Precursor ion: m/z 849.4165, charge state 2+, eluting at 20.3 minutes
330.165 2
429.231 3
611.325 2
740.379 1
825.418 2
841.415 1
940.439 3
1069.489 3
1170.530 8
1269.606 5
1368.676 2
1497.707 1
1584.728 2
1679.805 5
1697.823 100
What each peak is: y5 611.325, y7 +DV 825.418, y8 +D 940.439, y9 +E 1069.489, y10 +T 1170.530, y11 +V 1269.606, y12 +V 1368.676, y13 +E 1497.707, y14 +S 1584.728, b3 +LSE 330.165, b4 +V 429.231, b7-H2O 740.379, prec 1697.823
Hits:
1. LSEVVTEDDVHEAVR	99%
PTMs: none
Monoisotopic mass: 1696.8268 Da
Intensity explained: 96%
Cleavages seen: 9 of 14
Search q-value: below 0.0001
Protein match: DNA helicase (PDIGIT_LOCUS8441, A0A9W4XRY6)
Location: 888-902
Protein's organism: Periconia digitata
Measured neutral mass: 1696.818 Da
Order not shown by the fragments: D9-V10, H11-R15

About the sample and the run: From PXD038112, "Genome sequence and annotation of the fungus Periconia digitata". Source organism: Periconia digitata. Sample details: strain: Y3 (CNCM I-4278); material: mycelium. Proteolysis: trypsin. Instrument: timsTOF Pro.